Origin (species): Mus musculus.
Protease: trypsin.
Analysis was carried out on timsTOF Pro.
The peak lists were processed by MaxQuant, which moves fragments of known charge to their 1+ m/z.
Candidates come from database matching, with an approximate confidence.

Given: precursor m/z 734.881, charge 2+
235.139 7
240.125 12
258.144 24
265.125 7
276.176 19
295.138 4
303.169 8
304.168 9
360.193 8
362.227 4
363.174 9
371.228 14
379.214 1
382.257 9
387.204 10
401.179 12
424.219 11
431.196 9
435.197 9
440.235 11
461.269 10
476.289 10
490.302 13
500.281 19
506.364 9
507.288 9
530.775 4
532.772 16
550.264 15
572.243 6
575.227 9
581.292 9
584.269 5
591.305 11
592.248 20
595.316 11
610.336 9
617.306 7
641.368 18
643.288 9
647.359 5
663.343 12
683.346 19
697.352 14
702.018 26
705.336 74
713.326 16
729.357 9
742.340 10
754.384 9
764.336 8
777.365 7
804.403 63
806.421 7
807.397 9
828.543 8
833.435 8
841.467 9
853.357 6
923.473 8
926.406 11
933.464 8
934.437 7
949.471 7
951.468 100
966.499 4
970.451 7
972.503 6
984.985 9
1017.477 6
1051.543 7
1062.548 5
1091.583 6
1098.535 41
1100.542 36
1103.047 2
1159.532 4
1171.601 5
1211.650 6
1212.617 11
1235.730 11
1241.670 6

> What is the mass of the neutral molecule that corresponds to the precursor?
1467.747 Da, the result of (m/z minus 1.00728) times 2.

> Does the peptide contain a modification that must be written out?
No, nothing to report.

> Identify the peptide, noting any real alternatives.
ASVLFFVLNDMGR
Estimated confidence: very high, 99%
Other candidates: none in contention

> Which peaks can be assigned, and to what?
258.144 b3, 371.228 b4, 500.281 b5-H2O, 575.227 y5-NH3, 592.248 y5, 647.359 b6-H2O, 705.336 y6, 804.403 y7, 933.464 y8-H2O, 934.437 y8-NH3, 951.468 y8, 1098.535 y9

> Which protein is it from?
Dynein axonemal heavy chain 2 (Dnah2, P0C6F1), residues 3643 to 3655.